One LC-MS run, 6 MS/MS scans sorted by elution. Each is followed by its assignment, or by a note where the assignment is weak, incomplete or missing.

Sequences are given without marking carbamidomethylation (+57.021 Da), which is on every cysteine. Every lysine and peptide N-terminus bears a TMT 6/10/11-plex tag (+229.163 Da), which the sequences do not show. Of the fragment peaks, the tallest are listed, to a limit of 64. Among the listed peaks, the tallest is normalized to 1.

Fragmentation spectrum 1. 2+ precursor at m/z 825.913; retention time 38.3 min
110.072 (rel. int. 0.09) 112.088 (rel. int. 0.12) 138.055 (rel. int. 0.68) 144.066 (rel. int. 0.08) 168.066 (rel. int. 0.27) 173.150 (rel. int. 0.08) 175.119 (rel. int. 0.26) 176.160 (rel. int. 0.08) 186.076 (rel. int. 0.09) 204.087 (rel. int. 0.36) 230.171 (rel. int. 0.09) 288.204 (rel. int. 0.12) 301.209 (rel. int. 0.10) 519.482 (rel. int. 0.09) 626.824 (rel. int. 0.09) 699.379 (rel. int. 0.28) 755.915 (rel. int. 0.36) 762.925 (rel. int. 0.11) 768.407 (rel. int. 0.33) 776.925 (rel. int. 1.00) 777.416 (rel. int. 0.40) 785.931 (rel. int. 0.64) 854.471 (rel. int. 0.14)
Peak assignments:
175.119: y1 +R
288.204: y2 +L
699.379: y6
301.209: b1 +A
626.824: y12-H3PO4++
854.471: b7-H3PO4
776.925: parent-H3PO4++
112.088: imm. R-NH3
230.171: cleaved tag
Peptide candidates:
- AAGGRET[Phospho]PQGELR: 90%
Molecular formula: C62[13C]4H113N21[15N]O25P | Explained intensity: 38% | Residues whose order the peaks leave open: A2-T7, P8-E11

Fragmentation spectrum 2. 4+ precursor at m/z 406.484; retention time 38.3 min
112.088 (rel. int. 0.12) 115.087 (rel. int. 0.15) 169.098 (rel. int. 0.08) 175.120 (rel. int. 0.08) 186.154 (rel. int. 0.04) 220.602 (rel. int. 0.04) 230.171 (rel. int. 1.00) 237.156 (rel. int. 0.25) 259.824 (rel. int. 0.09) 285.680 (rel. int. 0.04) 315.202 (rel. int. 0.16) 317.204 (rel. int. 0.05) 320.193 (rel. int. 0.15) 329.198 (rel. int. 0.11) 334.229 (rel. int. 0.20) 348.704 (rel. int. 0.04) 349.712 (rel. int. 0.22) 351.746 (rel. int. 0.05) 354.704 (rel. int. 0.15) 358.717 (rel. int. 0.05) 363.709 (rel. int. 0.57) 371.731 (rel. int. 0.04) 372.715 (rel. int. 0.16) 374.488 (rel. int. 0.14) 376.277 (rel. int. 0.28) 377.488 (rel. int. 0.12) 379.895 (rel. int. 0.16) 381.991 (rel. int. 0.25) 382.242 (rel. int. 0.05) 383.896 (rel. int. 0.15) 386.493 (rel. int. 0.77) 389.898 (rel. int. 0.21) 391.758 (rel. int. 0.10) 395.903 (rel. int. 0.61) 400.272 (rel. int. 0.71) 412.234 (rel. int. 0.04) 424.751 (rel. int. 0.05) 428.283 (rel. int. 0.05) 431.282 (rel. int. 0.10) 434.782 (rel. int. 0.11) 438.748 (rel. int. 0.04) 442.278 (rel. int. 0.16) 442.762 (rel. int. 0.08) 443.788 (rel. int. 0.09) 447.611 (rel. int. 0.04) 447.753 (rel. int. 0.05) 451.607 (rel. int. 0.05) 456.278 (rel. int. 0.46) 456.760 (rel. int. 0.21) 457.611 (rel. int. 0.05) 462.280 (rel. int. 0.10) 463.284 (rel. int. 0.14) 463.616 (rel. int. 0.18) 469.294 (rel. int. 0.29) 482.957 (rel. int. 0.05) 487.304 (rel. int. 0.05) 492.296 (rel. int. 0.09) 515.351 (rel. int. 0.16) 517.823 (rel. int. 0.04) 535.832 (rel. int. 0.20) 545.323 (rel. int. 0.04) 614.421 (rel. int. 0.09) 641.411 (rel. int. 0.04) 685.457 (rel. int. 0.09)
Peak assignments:
376.277: y1 +K
351.746: y4++ +AVR
400.272: y5++ +P
317.204: b1 +S
237.156: b2++ +R
285.680: b3++ +P
329.198: b4++ +S
515.351: y2-NH3
614.421: y3-NH3
685.457: y4-NH3
391.758: y5-NH3++
434.782: y6-H3PO4++
456.278: b2-NH3
320.193: b4-H2O++
363.709: b5-H3PO4++
412.234: b6-H3PO4++
447.753: b7-H3PO4++
381.991: parent-H3PO4++++
112.088: imm. R-NH3
230.171: cleaved tag
382.242: parent-H3PO4++++ isotope
Peptide candidates:
- SRPSS[Phospho]PAVRK: 75%
- SRPS[Phospho]SPAVRK: 25%
Too few site-determining ions to place the modification firmly.

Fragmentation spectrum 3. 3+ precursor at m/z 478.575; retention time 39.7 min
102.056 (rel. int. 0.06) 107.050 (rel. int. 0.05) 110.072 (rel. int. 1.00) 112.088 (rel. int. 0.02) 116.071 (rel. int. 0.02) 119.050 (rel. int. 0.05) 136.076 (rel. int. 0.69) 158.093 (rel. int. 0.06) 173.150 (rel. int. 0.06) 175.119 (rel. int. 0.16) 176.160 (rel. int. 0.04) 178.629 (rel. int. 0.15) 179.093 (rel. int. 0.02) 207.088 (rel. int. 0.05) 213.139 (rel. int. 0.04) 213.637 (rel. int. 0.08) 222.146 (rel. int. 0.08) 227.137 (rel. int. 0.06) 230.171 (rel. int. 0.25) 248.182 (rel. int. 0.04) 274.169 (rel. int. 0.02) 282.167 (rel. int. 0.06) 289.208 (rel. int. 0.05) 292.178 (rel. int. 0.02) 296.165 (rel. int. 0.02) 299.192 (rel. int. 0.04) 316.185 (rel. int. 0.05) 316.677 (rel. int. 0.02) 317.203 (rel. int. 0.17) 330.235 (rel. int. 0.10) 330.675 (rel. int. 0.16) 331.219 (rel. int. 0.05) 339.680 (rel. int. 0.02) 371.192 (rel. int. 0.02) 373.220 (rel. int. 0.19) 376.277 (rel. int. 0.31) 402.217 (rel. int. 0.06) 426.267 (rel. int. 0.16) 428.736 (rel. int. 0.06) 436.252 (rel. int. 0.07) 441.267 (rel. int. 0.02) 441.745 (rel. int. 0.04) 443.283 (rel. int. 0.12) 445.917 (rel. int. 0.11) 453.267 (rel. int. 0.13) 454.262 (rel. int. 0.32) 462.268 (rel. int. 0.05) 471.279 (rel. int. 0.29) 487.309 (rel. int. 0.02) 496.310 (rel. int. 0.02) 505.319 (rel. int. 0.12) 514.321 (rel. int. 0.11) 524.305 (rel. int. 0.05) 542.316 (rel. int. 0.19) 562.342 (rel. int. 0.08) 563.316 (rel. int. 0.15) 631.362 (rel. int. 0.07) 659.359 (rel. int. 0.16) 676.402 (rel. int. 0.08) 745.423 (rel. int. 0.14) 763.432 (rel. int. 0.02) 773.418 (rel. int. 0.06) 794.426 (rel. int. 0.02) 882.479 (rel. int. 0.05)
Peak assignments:
175.119: y1 +R
462.268: y4 +SSL
563.316: y5 +T
676.402: y6 +L
317.203: b1 +S
454.262: b2 +H
296.165: b3++ +H
158.093: y1-NH3
745.423: y7-H3PO4
882.479: y8-H3PO4
441.745: y8-H3PO4++
436.252: b2-H2O
330.675: b4-H3PO4++
289.208: a1
426.267: a2
445.917: parent-H3PO4+++
110.072: imm. H
112.088: imm. R-NH3
230.171: cleaved tag
Peptide candidates:
- SHHS[Phospho]LTSSLR: 99%
Molecular formula: C54[13C]4H98N18[15N]O21P | Explained intensity: 43% | Residues whose order the peaks leave open: S7-L9

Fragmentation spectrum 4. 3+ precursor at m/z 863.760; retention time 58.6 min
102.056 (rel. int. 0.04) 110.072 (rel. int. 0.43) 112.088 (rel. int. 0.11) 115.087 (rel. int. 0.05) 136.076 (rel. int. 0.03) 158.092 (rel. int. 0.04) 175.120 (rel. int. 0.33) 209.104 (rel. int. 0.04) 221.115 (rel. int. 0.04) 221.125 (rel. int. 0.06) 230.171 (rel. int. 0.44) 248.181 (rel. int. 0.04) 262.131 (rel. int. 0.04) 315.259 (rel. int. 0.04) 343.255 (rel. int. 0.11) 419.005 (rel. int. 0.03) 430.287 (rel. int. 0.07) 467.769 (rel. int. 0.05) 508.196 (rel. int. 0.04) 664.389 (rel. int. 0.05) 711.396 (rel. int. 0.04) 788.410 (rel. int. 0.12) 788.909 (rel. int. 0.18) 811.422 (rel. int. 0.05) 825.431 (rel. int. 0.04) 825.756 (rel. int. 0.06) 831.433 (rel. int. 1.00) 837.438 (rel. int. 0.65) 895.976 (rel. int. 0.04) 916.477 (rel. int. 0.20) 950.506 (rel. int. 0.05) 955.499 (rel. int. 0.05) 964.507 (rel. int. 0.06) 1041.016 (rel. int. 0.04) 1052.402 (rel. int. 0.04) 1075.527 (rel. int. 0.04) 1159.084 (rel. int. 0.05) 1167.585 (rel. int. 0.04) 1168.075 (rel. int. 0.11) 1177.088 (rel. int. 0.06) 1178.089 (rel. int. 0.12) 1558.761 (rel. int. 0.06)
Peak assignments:
175.120: y1 +R
916.477: y8
343.255: b1 +L
430.287: b2 +S
664.389: b4 +YA
467.769: b7++ +GGR
158.092: y1-NH3
788.410: b14-H3PO4++
1159.084: b21-H3PO4++
315.259: a1
102.056: imm. E
110.072: imm. H
112.088: imm. R-NH3
136.076: imm. Y
230.171: cleaved tag
788.909: b14-H3PO4++ isotope
Peptide candidates:
- LSYAGGRPPSYAGS[Phospho]PVHHAAER: 80%
- LSYAGGRPPS[Phospho]YAGSPVHHAAER: 10%
Too few site-determining ions to place the modification firmly.

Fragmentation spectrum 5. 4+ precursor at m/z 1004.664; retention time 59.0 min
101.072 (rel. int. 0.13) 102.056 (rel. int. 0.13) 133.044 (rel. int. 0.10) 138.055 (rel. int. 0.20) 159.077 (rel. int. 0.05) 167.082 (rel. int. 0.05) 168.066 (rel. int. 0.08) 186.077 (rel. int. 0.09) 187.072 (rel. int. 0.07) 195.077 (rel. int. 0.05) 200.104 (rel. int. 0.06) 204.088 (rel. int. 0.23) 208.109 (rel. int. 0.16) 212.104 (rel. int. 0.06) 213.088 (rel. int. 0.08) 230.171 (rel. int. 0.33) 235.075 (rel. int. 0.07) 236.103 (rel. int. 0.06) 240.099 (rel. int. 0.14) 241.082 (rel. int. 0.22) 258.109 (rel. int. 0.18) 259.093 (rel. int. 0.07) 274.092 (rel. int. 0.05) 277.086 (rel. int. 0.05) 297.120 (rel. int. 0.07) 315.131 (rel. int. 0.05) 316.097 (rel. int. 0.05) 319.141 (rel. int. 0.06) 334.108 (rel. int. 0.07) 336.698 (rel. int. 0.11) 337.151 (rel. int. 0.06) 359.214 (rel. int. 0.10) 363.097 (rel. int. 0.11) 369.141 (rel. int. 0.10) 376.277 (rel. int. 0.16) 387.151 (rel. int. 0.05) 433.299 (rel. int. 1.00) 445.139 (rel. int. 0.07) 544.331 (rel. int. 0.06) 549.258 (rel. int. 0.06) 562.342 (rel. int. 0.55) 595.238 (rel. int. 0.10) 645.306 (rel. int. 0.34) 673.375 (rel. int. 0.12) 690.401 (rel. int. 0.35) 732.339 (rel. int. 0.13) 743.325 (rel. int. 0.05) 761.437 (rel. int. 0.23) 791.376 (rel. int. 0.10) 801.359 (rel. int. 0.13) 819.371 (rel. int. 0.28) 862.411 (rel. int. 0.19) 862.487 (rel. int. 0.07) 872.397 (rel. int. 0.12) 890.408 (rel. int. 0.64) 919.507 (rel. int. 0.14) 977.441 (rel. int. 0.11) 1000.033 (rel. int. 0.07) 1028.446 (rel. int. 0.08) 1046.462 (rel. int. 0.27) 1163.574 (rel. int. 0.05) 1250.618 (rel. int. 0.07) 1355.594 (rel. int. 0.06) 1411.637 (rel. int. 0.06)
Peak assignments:
376.277: y1 +K
433.299: y2 +G
562.342: y3 +E
690.401: y4 +Q
761.437: y5 +A
862.487: y6 +T
919.507: y7 +G
1163.574: y9 +DE
1250.618: y10 +S
359.214: b1 +E
645.306: b5
732.339: b6 +S
819.371: b7 +S
890.408: b8 +A
977.441: b9 +S
544.331: y3-H2O
673.375: y4-NH3
336.698: y4-H2O++
801.359: b7-H2O
872.397: b8-H2O
1046.462: b10-H3PO4
791.376: a7
862.411: a8
159.077: int(SA)
187.072: int(GE)
200.104: int(AQ)
235.075: int(M[Oxidation]S)
240.099: int(EQ-H2O)
241.082: int(EE-H2O)
258.109: int(EQ)
259.093: int(EE)
277.086: int(EM[Oxidation])
297.120: int(EQG-H2O)
315.131: int(EQG)
316.097: int(GEM[Oxidation]-H2O)
334.108: int(GEM[Oxidation])
363.097: int(CSD)
369.141: int(EEQ-H2O)
387.151: int(EEQ)
101.072: imm. Q
102.056: imm. E
133.044: imm. C(cam)
230.171: cleaved tag
Peptide candidates:
- EGGGDSSASS[Phospho]PTEEEQEQGEM[Oxidation]SACSDEGTAQEGK: 85%
Molecular formula: C147[13C]8H246N41[15N]2O75PS2 | Explained intensity: 81% | Residues whose order the peaks leave open: G2-D5, S10-C24, D26-E27

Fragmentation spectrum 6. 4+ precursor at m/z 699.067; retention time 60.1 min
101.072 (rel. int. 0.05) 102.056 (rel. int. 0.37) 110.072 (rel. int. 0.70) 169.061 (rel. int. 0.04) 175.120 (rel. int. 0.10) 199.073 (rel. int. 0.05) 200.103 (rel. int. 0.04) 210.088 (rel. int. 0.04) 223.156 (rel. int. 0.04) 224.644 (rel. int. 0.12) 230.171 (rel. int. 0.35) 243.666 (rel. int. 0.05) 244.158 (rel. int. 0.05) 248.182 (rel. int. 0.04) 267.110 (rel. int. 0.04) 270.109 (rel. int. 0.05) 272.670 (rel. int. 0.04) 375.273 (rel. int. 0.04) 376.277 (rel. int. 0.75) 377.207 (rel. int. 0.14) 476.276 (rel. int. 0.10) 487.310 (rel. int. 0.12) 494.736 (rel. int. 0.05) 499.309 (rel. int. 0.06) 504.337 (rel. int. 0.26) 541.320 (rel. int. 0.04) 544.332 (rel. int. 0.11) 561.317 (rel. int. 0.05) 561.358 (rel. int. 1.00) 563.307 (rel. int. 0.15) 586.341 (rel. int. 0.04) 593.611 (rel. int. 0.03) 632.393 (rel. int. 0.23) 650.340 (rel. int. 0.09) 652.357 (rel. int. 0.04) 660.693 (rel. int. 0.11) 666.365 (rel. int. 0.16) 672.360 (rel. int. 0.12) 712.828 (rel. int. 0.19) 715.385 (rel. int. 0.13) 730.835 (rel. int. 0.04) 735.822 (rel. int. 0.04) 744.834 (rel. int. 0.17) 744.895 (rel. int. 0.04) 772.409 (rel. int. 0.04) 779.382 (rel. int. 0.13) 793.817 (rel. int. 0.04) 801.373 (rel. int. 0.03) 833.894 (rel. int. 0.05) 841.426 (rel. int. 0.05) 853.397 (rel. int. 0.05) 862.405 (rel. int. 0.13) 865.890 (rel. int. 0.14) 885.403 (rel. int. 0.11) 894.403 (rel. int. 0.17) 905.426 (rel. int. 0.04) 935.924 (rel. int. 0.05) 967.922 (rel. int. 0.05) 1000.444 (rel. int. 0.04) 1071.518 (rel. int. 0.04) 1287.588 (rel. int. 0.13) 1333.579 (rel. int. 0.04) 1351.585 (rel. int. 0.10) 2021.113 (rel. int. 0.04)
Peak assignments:
376.277: y1 +K
504.337: y2 +Q
561.358: y3 +G
632.393: y4 +A
377.207: b1 +M[Oxidation]
476.276: b2 +V
563.307: b3 +S
650.340: b4 +S
779.382: b5 +E
793.817: b12++
487.310: y2-NH3
244.158: y2-NH3++
544.332: y3-NH3
272.670: y3-NH3++
499.309: b3-CH4SO
586.341: b4-CH4SO
715.385: b5-CH4SO
772.409: b6-CH4SO
905.426: b7-H3PO4
1351.585: b11-H3PO4
744.834: b12-H3PO4++
801.373: b13-H3PO4++
865.890: b14-H3PO4++
894.403: b15-H3PO4++
967.922: b16-H3PO4++
267.110: int(EH)
101.072: imm. Q
102.056: imm. E
110.072: imm. H
230.171: cleaved tag
Peptide candidates:
- M[Oxidation]VSSEGS[Phospho]TESEHLEGM[Oxidation]EAGQK: 60%
- M[Oxidation]VSSEGSTES[Phospho]EHLEGM[Oxidation]EAGQK: 25%
- M[Oxidation]VSSEGST[Phospho]ESEHLEGM[Oxidation]EAGQK: 15%
Too few site-determining ions to place the modification firmly.

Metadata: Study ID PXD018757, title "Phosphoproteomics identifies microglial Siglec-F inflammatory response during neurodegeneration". This one is from Mus musculus. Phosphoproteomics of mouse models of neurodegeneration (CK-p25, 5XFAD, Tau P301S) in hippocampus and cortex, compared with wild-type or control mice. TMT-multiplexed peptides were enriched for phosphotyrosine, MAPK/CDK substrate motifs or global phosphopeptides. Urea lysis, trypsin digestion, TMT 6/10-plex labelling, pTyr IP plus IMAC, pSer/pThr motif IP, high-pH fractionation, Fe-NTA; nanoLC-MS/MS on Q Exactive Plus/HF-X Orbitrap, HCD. The sample: method: TMT labelled, phosphopeptide enrichment, LC-MS/MS. The enzyme used for digestion was trypsin. Fragmented by HCD.